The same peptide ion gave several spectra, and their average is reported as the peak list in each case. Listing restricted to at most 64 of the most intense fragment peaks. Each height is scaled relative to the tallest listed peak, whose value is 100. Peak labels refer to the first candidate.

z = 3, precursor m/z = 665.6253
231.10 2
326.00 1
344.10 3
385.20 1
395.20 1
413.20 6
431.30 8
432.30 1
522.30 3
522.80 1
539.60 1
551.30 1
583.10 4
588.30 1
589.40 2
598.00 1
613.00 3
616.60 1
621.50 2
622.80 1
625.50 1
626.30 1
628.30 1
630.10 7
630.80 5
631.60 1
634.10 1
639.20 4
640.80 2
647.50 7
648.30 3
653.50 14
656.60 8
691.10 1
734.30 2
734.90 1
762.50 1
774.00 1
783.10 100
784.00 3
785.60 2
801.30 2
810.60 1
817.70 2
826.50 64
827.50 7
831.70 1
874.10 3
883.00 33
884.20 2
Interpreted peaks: 656.60 is y6, 734.30 is y13++, 783.10 is y14++, 826.50 is y15++, 883.00 is y16++, 613.00 is b11++, 653.50 is y11-H2O++, 874.10 is y16-H2O++, 413.20 is b4-H2O
Shortlist:
  DDLSPSGEFLYDHAEGDK, very likely, 90%
Modified residues: none
Explained intensity: 71%
Bond coverage: 6 of 17

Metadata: Material from Schizosaccharomyces pombe was analysed. Fragmentation: CID. Low-resolution MS/MS; allow 0.5 m/z on fragment masses.